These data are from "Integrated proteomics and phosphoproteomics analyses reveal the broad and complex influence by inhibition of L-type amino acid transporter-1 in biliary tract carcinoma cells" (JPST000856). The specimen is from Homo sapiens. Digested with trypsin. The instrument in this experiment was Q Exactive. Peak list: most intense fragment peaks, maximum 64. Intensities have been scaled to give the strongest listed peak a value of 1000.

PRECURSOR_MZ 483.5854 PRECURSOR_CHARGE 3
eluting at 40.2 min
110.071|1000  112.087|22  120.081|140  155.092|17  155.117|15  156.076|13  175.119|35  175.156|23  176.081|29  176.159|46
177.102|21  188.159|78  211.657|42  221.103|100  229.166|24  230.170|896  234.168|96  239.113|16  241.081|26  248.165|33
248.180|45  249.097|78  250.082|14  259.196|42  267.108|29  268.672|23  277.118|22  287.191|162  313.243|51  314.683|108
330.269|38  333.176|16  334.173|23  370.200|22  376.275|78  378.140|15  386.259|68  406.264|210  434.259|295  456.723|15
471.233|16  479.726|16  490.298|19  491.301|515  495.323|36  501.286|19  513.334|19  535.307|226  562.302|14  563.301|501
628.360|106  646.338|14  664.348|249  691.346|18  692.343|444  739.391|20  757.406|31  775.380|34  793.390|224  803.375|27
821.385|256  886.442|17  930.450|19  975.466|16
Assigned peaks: {"H immonium": 110.07, "F immonium": 120.08, "tag ion": 230.17, "int. EH-CO": 239.11, "int. EH-H2O": 249.10, "a1": 259.20, "int. EH": 267.11, "int. FE": 277.12, "b1": 287.19, "y3++": 314.68, "y4-H2O++": 370.20, "a2": 406.26, "b2": 434.26, "b6++": 479.73, "y2": 491.30, "int. HK(+229.16)": 495.32, "a3": 535.31, "b3": 563.30, "y3": 628.36, "a4": 664.35, "b4": 692.34, "y4-H2O": 739.39, "y4": 757.41, "a5": 793.39, "b5-H2O": 803.38, "b5": 821.39, "y5": 886.44}
Proposed peptide: (+229.16)-GFEEEHK(+229.16)D (prob. 99%)
Modified residues: a TMT 6/10/11-plex tag on the N-terminus and a TMT 6/10/11-plex tag on K7
Chemical formula: C58[13C]8H99N13[15N]2O21
Calculated mass: 1447.7349 Da
Precursor error: -0.4 ppm
Protein match: Splicing factor 3B subunit 2 (SF3B2, Q13435)
Residues: 423-430
Protein's organism: Homo sapiens
Measured neutral mass: 1447.734 Da
Termini: one end was not made by the enzyme